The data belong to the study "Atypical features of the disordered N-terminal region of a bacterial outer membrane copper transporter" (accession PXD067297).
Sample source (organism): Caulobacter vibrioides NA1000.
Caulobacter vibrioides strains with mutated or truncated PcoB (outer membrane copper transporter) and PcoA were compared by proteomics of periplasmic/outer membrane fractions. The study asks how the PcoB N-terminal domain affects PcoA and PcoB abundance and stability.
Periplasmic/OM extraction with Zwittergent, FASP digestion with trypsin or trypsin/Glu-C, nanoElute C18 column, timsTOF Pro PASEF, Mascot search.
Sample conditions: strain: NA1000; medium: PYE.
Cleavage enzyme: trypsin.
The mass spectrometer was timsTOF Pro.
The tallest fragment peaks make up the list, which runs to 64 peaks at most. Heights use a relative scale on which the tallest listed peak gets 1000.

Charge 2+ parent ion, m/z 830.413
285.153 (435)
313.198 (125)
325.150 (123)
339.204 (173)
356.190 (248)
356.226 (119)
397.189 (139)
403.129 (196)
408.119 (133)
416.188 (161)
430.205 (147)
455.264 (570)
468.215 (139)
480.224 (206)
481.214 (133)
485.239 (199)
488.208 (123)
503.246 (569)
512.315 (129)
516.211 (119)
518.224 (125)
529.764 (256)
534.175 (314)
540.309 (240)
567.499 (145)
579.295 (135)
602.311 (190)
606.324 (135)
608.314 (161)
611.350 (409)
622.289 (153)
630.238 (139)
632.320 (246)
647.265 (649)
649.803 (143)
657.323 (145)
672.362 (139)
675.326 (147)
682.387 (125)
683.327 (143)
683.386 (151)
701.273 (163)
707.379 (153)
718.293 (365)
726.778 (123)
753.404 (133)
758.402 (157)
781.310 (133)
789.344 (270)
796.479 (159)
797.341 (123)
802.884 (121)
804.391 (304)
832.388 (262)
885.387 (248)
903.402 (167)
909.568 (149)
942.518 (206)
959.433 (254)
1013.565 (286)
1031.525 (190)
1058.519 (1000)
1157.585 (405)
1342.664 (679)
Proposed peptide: MC[+57.0215]NQIAIAGVVQGVAE [very high, 99%]
PTMs: carbamidomethylation on C2; Bond coverage: 8 of 15; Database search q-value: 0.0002; Source protein: 3-hydroxyisobutyrate dehydrogenase (CCNA_01645, A0A0H3C9X7); Protein positions: 169-184; Measured neutral mass: 1658.811 Da; Cleavage: one end was not made by the enzyme; Residues the ladder does not order: M1-Q4, I7-A8, Q12-G13, V14-E16
Labelled peaks:
- 503.246: y5
- 602.311: y6
- 758.402: y8
- 942.518: y10
- 1013.565: y11
- 534.175: b4
- 647.265: b5
- 718.293: b6
- 959.433: b9
- 1058.519: b10
- 1157.585: b11
- 1342.664: b13
- 485.239: y5-H2O
- 630.238: b5-NH3
- 701.273: b6-NH3
- 885.387: b8-NH3
- 285.153: int(VQG)
- 356.190: int(NQI)